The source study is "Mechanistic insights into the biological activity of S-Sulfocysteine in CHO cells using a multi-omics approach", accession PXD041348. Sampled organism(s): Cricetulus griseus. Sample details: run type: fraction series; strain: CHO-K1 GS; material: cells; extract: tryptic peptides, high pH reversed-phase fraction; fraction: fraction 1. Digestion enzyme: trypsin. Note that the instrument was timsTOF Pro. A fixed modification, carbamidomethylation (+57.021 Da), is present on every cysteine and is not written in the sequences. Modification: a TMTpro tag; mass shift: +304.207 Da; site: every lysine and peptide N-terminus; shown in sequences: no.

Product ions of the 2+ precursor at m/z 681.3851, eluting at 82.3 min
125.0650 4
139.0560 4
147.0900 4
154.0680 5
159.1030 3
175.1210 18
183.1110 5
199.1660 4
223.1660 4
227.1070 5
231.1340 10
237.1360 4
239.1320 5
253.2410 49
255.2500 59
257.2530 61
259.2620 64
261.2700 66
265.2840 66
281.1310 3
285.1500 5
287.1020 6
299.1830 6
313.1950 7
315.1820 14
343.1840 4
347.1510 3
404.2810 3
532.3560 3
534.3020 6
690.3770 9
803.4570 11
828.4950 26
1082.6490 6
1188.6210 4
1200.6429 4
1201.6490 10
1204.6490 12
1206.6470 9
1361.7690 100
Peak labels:
- 175.12: y1 +R
- 828.50: y8
- 690.38: b4
- 803.46: b5 +L
- 1361.77: parent
Top candidate: NDGVLLAAER, about even